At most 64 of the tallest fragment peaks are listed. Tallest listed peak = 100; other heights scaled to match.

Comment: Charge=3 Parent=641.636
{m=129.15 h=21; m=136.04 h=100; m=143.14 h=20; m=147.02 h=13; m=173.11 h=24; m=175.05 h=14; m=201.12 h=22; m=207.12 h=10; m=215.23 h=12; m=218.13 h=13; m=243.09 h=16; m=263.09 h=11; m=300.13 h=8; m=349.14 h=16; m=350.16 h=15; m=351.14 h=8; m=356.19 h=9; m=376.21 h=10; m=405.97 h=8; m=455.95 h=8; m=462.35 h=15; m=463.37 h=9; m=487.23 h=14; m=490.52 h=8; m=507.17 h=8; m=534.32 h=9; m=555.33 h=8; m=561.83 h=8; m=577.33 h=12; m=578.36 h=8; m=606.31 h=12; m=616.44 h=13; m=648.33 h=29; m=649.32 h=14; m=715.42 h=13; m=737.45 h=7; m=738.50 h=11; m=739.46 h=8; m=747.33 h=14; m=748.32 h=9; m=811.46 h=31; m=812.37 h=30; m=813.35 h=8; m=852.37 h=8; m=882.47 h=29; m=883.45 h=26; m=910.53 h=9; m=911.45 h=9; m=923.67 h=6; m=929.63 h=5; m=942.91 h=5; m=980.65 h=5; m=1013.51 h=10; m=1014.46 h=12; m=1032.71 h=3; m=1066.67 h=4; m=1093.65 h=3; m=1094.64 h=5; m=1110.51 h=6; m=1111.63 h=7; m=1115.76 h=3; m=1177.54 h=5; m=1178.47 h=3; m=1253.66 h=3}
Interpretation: LEEDFLYMAYADIMAK
Chance of being right: 99%
PTMs: none
Chemical formula: C88H131N17O27S2
Theoretical neutral mass: 1921.8842 Da
Share of listed intensity explained: 52%
Bond coverage: 12 of 15
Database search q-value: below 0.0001
Protein match: Ryanodine receptor 2 (Ryr2, E9Q401)
Precursor neutral mass: 1921.886 Da
Stretches of unproven order: L1-E2, E3-D4, F5-L6
Assignments:
- 129.15: y1-H2O
- 136.04: imm. Y
- 147.02: y1
- 175.05: y3^2+
- 201.12: y2-NH3
- 215.23: a2
- 218.13: y2
- 243.09: b2
- 349.14: y3
- 462.35: y4
- 487.23: b4
- 507.17: y9^2+
- 577.33: y5
- 606.31: a5
- 648.33: y6
- 649.32: y6 M+1
- 747.33: b6
- 811.46: y7
- 882.47: y8
- 910.53: b7
- 1013.51: y9

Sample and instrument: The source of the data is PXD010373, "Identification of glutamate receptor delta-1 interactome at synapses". The sample originates from Mus musculus. Synaptic membranes from P15 brains; IP with anti-GluD1 or rabbit IgG cross-linked to protein G magnetic beads; on-bead trypsin/LysC digestion, C18 StageTip; nanoLC C18 50 cm, 100 min gradient; Orbitrap Fusion, HCD, ion trap MS/MS. Peptides were generated by digestion with trypsin. Peptides were fragmented with HCD and the spectra were recorded on Orbitrap Fusion Lumos. Fragments were measured at unit resolution, so match them within 0.5 m/z.